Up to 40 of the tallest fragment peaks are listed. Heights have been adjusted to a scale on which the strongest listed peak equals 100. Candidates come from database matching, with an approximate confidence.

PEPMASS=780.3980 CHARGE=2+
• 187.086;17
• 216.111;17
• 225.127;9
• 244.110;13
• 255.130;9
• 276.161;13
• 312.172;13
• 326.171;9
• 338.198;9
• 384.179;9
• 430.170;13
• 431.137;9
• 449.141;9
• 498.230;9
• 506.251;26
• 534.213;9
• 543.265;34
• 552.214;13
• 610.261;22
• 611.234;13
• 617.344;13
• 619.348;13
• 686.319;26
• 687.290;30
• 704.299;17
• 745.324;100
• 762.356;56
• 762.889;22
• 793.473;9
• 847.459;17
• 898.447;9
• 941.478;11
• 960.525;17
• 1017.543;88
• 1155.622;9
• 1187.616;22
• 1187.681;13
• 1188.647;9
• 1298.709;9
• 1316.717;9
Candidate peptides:
1. GWEGIGLEVITEEK (0.99)
Monoisotopic mass: 1558.7879 Da
Precursor mass error: -4.1 ppm
Neutral mass: 1558.781 Da
What each peak is: 1017.543 = y9; 543.265 = b5; 506.251 = y4; 847.459 = y7; 216.111 = a2; 960.525 = y8; 1187.681 = y11; 244.110 = b2; 276.161 = y2; 430.170 = b4; 619.348 = y5; 941.478 = b9; 1316.717 = y12; 1155.622 = b11; 1298.709 = y12-18

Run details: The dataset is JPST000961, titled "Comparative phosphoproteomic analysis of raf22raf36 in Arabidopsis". Organism of origin: Arabidopsis thaliana. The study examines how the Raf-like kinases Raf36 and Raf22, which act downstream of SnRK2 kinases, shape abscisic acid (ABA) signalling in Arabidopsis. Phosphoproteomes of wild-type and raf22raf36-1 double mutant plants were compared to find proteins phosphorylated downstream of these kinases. Phosphopeptide-enriched protein digests from Arabidopsis plants analysed by LC-MS/MS on a TripleTOF 5600. The sample was digested using trypsin. The experiment used TripleTOF 5600 as its mass spectrometer.